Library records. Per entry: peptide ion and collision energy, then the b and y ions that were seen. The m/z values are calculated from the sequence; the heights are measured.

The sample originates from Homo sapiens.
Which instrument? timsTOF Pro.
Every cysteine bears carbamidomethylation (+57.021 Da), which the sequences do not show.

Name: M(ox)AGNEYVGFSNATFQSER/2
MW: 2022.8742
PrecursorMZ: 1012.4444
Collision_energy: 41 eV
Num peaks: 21
276.101 49 b_3
304.162 19 y_2
390.144 49 b_4
391.194 52 y_3
519.187 98 b_5
519.252 28 y_4
666.321 39 y_5
682.250 28 b_6
767.368 17 y_6
781.319 100 b_7
838.340 42 b_8
838.405 19 y_7
952.448 47 y_8
985.408 19 b_9
1039.480 24 y_9
1072.440 34 b_10
1186.549 7 y_10
1243.570 68 y_11
1257.521 30 b_12
1342.639 49 y_12
1505.637 50 b_14

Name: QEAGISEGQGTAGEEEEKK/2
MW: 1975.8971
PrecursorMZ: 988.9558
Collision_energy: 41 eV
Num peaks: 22
258.108 62 b_2
329.146 45 b_3
386.167 54 b_4
404.250 100 y_3
499.251 72 b_5
533.293 60 y_4
662.336 42 y_5
715.326 32 b_7
772.347 40 b_8
791.378 51 y_6
848.400 12 y_7
900.406 54 b_9
919.437 64 y_8
1020.484 72 y_9
1058.475 32 b_11
1077.506 81 y_10
1129.512 35 b_12
1205.564 60 y_11
1262.586 64 y_12
1391.629 13 y_13
1478.661 40 y_14
1702.704 25 b_17

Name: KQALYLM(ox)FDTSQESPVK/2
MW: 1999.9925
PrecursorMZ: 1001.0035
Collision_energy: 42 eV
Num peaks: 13
257.161 89 b_2
328.198 57 b_3
343.234 100 y_3
430.266 78 y_4
441.282 88 b_4
604.345 65 b_5
687.367 52 y_6
717.429 63 b_6
864.465 64 b_7
875.447 49 y_8
990.474 78 y_9
1284.578 48 y_11
1397.662 15 y_12

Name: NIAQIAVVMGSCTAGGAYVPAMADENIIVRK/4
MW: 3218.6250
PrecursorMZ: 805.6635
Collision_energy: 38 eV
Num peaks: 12
228.134 35 b_2
299.171 25 b_3
427.230 54 b_4
540.314 100 b_5
611.351 35 b_6
678.869 27 y_12++
997.550 5 b_10
1140.559 24 y_22++
1206.079 47 y_23++
1255.614 33 y_24++
1340.666 19 y_26++
1345.660 9 b_13

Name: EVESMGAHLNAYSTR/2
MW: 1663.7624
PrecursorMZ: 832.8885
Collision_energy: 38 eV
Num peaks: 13
363.199 86 y_3
526.262 20 y_4
597.299 8 y_5
633.255 48 b_6
704.292 19 b_7
711.342 44 y_6
824.426 100 y_7
841.351 50 b_8
961.485 21 y_8
1032.522 42 y_9
1089.544 27 y_10
1220.584 8 y_11
1436.659 25 y_13

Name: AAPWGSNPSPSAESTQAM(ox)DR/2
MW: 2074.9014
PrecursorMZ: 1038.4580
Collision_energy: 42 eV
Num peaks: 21
240.134 31 b_3
290.146 89 y_2
426.214 67 b_4
437.181 43 y_3
483.235 99 b_5
508.218 100 y_4
570.267 64 b_6
636.277 30 y_5
684.310 75 b_7
737.325 84 y_6
781.363 51 b_8
824.357 67 y_7
868.395 84 b_9
953.399 88 y_8
1052.480 24 b_11
1111.468 25 y_10
1123.517 12 b_12
1208.521 27 y_11
1252.559 14 b_13
1392.606 17 y_13
1593.681 12 y_15

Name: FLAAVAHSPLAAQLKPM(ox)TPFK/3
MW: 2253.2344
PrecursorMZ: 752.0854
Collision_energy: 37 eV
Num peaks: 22
332.197 65 b_3
391.234 51 y_3
403.234 70 b_4
492.282 100 y_4
553.307 16 y_9++
573.340 29 b_6
575.324 77 b_12++
588.826 73 y_10++
729.413 73 y_13++
736.370 65 y_6
772.929 86 y_14++
797.430 30 b_8
841.458 13 y_15++
864.465 46 y_7
876.977 59 y_16++
926.511 56 y_17++
932.511 62 b_18++
962.030 29 y_18++
977.549 62 y_8
997.548 92 y_19++
1078.604 91 b_11
1149.641 46 b_12

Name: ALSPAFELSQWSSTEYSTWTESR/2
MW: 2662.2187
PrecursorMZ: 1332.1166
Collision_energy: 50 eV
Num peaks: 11
262.151 22 y_2
492.241 89 y_4
587.319 100 b_6
678.321 70 y_5
716.361 58 b_7
779.368 60 y_6
866.400 93 y_7
1029.464 63 y_8
1044.536 30 b_10
1230.615 33 b_11
1259.554 37 y_10